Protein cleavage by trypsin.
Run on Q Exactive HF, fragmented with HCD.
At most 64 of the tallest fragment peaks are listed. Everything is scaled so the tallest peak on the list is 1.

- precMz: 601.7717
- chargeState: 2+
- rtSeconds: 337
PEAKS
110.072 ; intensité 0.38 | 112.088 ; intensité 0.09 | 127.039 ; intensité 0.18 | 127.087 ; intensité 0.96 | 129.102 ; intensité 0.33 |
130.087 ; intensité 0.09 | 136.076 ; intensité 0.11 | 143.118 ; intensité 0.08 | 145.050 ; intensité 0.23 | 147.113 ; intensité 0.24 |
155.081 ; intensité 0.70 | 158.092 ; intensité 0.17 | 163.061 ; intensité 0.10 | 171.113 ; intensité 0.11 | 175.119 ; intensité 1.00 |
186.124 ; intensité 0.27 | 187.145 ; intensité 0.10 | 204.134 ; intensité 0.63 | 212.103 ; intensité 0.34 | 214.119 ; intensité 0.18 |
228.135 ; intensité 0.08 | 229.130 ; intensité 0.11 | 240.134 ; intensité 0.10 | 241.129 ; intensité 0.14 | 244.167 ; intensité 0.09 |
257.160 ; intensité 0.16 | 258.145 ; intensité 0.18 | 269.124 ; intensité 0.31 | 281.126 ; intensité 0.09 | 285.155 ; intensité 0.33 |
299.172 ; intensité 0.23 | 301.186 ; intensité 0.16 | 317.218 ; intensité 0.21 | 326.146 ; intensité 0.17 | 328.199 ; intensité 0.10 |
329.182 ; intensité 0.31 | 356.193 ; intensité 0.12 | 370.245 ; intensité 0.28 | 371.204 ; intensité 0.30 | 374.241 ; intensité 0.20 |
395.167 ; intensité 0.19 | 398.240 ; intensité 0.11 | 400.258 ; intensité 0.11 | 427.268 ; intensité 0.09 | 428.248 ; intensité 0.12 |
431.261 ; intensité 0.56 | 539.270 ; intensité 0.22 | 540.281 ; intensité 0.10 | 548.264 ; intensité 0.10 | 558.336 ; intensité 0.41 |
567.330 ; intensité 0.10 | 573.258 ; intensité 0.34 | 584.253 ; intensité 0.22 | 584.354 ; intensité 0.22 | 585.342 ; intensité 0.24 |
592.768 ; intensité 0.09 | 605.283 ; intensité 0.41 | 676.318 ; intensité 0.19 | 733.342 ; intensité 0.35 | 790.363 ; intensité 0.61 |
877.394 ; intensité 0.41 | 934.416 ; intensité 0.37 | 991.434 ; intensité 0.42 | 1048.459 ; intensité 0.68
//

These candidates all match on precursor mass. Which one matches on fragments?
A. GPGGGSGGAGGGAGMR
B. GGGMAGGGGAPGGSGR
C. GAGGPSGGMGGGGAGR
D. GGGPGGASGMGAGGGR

A. Match counts for b and y ions: 15 for A, 2 for B, 2 for C and 7 for D.

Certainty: 99%
Ions assigned: y1 +R 175.119; y6 548.264; y7 +G 605.283; y8 +A 676.318; y9 +G 733.342; y10 +G 790.363; y11 +S 877.394; y12 +G 934.416; y13 +G 991.434; y14 +G 1048.459; y15++ +P 573.258; b2 +GP 155.081; b3 +G 212.103; b4 +G 269.124; b5 +G 326.146; y1-NH3 158.092; b6-H2O 395.167; a2 127.087; a4 241.129; precursor-H2O++ 592.768; imm R-NH3 112.088